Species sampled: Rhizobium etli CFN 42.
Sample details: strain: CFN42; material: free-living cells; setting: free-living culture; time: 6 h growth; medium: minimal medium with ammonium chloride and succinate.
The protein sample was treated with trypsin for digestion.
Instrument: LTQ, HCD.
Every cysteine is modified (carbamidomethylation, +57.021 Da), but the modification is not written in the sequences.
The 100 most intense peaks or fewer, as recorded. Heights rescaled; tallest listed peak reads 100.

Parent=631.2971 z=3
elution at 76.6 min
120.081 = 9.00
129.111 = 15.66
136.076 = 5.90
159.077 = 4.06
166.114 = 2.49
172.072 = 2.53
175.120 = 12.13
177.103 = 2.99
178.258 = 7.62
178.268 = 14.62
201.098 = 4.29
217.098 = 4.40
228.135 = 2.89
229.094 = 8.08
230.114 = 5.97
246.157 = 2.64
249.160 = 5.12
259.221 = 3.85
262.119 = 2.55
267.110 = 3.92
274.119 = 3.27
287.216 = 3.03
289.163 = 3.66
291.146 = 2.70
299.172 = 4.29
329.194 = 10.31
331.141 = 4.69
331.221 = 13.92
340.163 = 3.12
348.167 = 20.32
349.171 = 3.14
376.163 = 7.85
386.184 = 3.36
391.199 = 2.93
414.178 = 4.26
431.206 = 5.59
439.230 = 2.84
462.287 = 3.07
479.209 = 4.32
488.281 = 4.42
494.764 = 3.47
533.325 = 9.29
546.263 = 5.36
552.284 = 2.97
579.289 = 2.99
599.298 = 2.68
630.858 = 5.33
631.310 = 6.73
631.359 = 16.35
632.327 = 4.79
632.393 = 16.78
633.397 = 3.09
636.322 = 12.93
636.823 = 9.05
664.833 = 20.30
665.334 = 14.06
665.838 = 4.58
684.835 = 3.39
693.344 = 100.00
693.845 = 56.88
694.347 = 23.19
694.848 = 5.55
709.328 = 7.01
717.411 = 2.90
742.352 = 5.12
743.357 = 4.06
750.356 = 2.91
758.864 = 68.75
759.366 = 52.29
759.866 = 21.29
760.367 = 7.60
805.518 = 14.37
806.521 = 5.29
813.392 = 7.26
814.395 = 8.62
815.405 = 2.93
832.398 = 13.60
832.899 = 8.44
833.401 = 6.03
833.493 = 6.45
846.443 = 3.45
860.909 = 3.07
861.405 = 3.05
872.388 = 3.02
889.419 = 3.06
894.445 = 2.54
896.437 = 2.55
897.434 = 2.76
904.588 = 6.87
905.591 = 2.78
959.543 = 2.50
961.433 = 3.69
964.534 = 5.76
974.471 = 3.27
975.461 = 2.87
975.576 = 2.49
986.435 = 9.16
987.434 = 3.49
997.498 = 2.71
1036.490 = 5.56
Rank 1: GGGGFMGGPGETQIEADRR (confident)
Mods: none
Calculated monoisotopic mass: 1890.8643 Da
Mass error: +2.8 ppm
Cleavages seen: 10 of 18
Protein: GTPase HflX (hflX, Q2K8U5)
Neutral mass: 1890.869 Da
Order taken from the database: P9-E11, T12-D17
Peak labels:
| m/z | ion |
|---|---|
| 120.081 | F immonium |
| 166.114 | y2^2+ |
| 172.072 | b3 |
| 175.120 | y1 |
| 201.098 | a4 |
| 229.094 | b4 |
| 262.119 | int. GGF |
| 331.221 | y2 |
| 348.167 | a5 |
| 349.171 | a5 isotope |
| 376.163 | b5 |
| 494.764 | y8^2+ |
| 636.322 | y11^2+ |
| 636.823 | y11^2+ isotope |
| 664.833 | y12^2+ |
| 665.334 | y12^2+ isotope |
| 665.838 | y12^2+ 2nd isotope |
| 684.835 | y13-17^2+ |
| 693.344 | y13^2+ |
| 693.845 | y13^2+ isotope |
| 694.347 | y13^2+ 2nd isotope |
| 694.848 | y13^2+ 3rd isotope |
| 750.356 | y14-17^2+ |
| 758.864 | y14^2+ |
| 759.366 | y14^2+ isotope |
| 759.866 | y14^2+ 2nd isotope |
| 760.367 | y14^2+ 3rd isotope |
| 832.398 | y15^2+ |
| 832.899 | y15^2+ isotope |
| 833.401 | y15^2+ 2nd isotope |
| 860.909 | y16^2+ |
| 861.405 | y16^2+ isotope |
| 889.419 | y17^2+ |
Probable co-eluting peptide: SAAAM(+15.99)AYFDAAR, 2+, precursor 630.79. Ions: b2 159.077, b3 230.114, y2 246.157, y5 579.289, y6 742.352, y7 813.392